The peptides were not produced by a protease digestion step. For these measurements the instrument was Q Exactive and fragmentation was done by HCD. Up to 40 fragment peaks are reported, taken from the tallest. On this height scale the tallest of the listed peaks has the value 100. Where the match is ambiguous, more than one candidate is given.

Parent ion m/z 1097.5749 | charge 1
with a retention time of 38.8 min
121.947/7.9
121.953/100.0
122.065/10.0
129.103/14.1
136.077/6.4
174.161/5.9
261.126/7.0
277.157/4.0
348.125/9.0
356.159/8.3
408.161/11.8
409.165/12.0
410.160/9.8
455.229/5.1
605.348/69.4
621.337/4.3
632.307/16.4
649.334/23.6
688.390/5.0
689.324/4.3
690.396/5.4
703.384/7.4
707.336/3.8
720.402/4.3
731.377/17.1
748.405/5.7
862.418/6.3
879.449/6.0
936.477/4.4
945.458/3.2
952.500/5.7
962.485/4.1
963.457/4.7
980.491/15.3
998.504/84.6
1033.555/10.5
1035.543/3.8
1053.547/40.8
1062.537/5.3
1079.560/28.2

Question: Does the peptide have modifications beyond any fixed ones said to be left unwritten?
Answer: No modification to report.

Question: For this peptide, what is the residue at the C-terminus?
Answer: V (valine).

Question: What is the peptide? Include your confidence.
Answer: YLTDRVMTV, probability 0.99

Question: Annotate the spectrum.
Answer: 605.35 -> y5 | 277.16 -> b2 | 649.33 -> b5 | 748.41 -> b6 | 879.45 -> b7 | 980.49 -> b8 | 632.31 -> b5-17 | 731.38 -> b6-17 | 862.42 -> b7-17 | 962.49 -> b8-18 | 621.34 -> a5 | 952.50 -> a8 | 1079.56 -> p-18 | 136.08 -> imm Y

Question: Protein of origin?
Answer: Histone deacetylase 3 (HDAC3, O15379), residues 182 to 190.

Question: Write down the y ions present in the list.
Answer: y5.

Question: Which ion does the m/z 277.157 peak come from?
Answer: The peak at m/z 277.157 belongs to b2, i.e. the first 2 residues (YL), charge 1+.

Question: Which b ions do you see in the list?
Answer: b2, b5, b6, b7 and b8.